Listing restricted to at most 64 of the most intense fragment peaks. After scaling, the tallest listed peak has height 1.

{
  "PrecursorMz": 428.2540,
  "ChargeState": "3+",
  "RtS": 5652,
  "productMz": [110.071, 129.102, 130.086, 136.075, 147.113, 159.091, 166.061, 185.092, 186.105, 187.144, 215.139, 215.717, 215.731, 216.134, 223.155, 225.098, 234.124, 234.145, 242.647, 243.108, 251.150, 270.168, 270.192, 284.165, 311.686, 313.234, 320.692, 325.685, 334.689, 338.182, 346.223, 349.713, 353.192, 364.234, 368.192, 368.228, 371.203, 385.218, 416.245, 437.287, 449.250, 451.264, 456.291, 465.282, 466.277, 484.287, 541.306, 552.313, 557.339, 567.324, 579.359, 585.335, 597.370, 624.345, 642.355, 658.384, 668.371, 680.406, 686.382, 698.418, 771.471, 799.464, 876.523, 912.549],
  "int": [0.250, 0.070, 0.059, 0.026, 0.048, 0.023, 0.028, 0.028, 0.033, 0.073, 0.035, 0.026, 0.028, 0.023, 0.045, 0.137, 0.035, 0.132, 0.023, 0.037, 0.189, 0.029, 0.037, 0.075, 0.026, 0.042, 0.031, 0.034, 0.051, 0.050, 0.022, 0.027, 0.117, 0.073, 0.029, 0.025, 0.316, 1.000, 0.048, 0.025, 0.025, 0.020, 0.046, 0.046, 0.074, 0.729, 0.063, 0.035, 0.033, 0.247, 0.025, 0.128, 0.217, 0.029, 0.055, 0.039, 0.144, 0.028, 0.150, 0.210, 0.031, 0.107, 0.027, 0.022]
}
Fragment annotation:
- b_3, 385.218
- b_4, 484.287
- y_3, 371.203
- imm. H, 110.071
- b_5-H2O, 567.324
- y_5, 597.370
- y_6, 698.418
- internal LH, 251.150
- b_6, 686.382
- b_6-H2O, 668.371
- internal HS, 225.098
- y_2, 234.145
- b_5, 585.335
- y_3-H2O, 353.192
- b_7, 799.464
- b_5-H2O++, 284.165
- b_4-H2O, 466.277
- internal TL-CO, 187.144
- internal LLH, 364.234
- y_1-H2O, 129.102
- y_1-NH3, 130.086
- b_6-H2O++, 334.689
- internal LHS, 338.182
- y_1, 147.113
- a_4, 456.291
- internal TLLH, 465.282
- internal LH-CO, 223.155
- a_6, 658.384
- b_2, 270.192
- internal TL, 215.139
- y_3++, 186.105
- a_5, 557.339
- a_7, 771.471
- b_3-NH3, 368.192
- y_6-H2O, 680.406
- y_6++, 349.713
- y_5-H2O, 579.359
- b_4++, 242.647
- y_2-H2O, 216.134
- b_8, 912.549
- internal LLHS, 451.264
Proposed sequence: RLDVTTLLHSK, 99%
Mods: none; Molecular formula: C56H99N17O17; Calculated mass: 1281.7405 Da; Intensity explained: 87%; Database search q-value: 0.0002; Order taken from the database: R1-L2

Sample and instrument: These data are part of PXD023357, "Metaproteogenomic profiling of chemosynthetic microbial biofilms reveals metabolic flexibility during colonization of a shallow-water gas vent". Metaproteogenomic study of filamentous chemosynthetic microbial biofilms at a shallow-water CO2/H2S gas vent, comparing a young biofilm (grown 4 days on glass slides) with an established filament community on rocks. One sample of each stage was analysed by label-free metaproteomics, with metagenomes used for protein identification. The sample: organism: microbial mat metagenome (Epsilon- and Gammaproteobacteria); material: filamentous microbial biofilm; setting: shallow-water marine gas vent, about 3 m depth; extract: total protein, Laemmli buffer and urea, in-gel trypsin digest; method: label-free nanoLC-MS/MS, C18, Q Exactive HF, data-dependent acquisition. Proteins were digested with trypsin.